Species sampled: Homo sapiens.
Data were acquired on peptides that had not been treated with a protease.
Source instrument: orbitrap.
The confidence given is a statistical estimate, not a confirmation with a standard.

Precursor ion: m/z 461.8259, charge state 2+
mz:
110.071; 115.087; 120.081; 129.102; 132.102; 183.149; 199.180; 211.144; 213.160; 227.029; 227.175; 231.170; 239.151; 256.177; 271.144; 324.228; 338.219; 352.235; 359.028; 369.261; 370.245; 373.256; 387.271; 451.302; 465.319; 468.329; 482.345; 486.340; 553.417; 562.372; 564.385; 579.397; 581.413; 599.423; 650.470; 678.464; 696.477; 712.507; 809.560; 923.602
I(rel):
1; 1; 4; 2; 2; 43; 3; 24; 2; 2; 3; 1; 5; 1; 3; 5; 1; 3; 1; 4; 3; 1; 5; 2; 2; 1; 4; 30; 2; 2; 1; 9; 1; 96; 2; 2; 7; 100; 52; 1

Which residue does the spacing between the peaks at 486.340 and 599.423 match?
Gap 113.083: leucine or isoleucine (L/I), residue mass 113.084.

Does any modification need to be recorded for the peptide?
No modification to report.

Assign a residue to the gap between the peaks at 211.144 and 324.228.
Subtraction gives 113.084, which matches the residue mass of leucine or isoleucine (L/I) (113.084).

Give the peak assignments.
{"y1 +I": 132.102, "y2 +V": 231.170, "y3 +R": 387.271, "y4 +V": 486.340, "y5 +L": 599.423, "y6 +L": 712.507, "y7 +P": 809.560, "b2 +LP": 211.144, "b3 +L": 324.228, "y2-18": 213.160, "y3-18": 369.261, "y3-17": 370.245, "y4-18": 468.329, "a2": 183.149, "int. LL-28": 199.180, "int. LL": 227.175, "int. VR": 256.177, "int. LLVR": 482.345, "int. PLLVR": 579.397, "int. PLLVRV": 678.464}

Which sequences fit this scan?
LPLLVRVI
Match confidence: secure
Other candidates: nothing close